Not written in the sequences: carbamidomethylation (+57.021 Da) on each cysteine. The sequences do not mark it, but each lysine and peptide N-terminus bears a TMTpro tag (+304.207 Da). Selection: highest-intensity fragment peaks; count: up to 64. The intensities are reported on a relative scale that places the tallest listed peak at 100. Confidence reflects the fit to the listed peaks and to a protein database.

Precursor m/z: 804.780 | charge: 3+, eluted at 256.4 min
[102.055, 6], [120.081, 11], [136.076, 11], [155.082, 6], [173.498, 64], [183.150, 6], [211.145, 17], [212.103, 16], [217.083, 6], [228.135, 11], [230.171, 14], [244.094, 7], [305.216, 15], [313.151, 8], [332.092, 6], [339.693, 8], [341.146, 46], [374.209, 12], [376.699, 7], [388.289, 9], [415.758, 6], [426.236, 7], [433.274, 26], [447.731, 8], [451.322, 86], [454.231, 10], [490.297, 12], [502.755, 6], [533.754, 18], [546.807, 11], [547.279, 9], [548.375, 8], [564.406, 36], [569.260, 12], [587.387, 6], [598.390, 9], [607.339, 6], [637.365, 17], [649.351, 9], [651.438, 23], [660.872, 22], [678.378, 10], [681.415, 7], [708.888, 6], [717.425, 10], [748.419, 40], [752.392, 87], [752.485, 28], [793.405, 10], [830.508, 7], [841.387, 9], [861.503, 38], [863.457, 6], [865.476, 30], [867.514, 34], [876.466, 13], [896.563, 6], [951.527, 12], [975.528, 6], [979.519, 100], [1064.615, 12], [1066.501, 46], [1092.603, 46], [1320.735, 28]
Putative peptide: QGFDLNIPGGEIDTSLK, confident
Modifications: only the fixed ones; Molecular formula: C95[13C]14H176N22[15N]4O34; Theoretical neutral mass: 2411.3193 Da; Share of listed intensity explained: 64%; Bond coverage: 12 of 16; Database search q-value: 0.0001; Observed mass: 2411.318 Da; Residues the ladder does not order: P8-I12
Peak annotations: Imm-E at 102.055, Imm-F at 120.081, internal PG at 155.082, internal IP-CO at 183.150, internal IP at 211.145, internal PGG at 212.103, internal DT at 217.083, internal LN at 228.135, internal GGE at 244.094, whole tag at 305.216, internal PGGE at 341.146, b1 at 433.274, y1 at 451.322, internal PGGEI at 454.231, b2 at 490.297, y7-NH3²⁺ at 546.807, y2 at 564.406, internal PGGEID at 569.260, b3 at 637.365, y3 at 651.438, y10²⁺ at 660.872, b4 at 752.392, y4 at 752.485, b5 at 865.476, y5 at 867.514, a6 at 951.527, b6 at 979.519, a7 at 1064.615, b7 at 1092.603, y10 at 1320.735

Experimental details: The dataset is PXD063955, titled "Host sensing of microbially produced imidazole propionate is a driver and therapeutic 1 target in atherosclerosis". Derived from Mus musculus. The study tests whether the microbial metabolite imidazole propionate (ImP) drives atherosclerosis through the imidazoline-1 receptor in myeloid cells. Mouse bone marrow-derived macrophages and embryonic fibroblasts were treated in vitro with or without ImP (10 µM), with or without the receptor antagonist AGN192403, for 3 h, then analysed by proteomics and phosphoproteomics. The proteins had been digested by trypsin. The mass spectrometer used was Orbitrap Fusion, with HCD as the fragmentation method.